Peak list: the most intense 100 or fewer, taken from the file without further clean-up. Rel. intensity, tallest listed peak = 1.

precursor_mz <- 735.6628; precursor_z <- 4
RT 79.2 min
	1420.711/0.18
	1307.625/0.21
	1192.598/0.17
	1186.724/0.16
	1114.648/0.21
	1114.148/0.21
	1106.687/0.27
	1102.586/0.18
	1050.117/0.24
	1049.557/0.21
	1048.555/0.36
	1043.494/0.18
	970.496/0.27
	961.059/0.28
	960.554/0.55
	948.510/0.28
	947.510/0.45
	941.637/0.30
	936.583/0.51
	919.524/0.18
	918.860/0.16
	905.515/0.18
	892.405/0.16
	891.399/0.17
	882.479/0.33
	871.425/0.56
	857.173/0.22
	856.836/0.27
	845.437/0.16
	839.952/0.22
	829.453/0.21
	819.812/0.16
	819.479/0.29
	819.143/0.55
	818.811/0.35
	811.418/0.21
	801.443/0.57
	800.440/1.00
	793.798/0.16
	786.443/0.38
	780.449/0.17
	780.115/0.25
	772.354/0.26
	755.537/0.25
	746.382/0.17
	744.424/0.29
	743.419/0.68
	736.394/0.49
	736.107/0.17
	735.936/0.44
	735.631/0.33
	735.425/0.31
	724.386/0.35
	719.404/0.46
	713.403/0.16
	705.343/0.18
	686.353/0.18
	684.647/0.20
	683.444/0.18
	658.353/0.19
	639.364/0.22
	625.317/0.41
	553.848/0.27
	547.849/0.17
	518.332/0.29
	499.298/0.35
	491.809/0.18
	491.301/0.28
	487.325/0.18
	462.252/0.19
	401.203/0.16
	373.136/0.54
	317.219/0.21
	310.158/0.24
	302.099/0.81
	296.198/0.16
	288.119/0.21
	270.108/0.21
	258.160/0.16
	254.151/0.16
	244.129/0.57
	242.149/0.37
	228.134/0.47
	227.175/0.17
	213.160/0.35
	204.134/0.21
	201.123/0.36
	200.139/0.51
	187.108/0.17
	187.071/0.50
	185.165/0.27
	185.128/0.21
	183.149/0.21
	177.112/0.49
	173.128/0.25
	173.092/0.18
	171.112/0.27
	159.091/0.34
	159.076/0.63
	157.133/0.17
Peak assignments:
204.134	y_2 +GK
317.219	y_3 +L
487.325	y_5 +GI
786.443	y_8 +NNA
1050.117	y_20^2
1114.148	y_21^2 +Q
818.811	y_23^3 +VQ
187.071	b_2 +DA
302.099	b_3 +D
373.136	b_4 +A
187.108	y_2-NH3
159.076	a_2
819.143	y_23^3 M+1
819.479	y_23^3 M+2
819.812	y_23^3 M+3
1114.648	y_21^2 M+1
Top hit: DADAIVQQTLAKFGRIDVLVNNAGILGK
Reliability: fairly confident, 90%
Runners-up: none
Chemical formula: C130H219N37O40
Bond coverage: 10 of 27
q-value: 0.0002
Observed mass: 2938.622 Da

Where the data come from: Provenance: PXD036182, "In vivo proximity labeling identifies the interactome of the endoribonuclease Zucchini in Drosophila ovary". The material is from Drosophila melanogaster. The sample: material: ovary; genotype: transgenic Zucchini-TurboID; treatment: bait: Zucchini-TurboID; extract: streptavidin-enriched biotinylated peptides. The protease used was trypsin. Run on Orbitrap Eclipse, fragmented with HCD.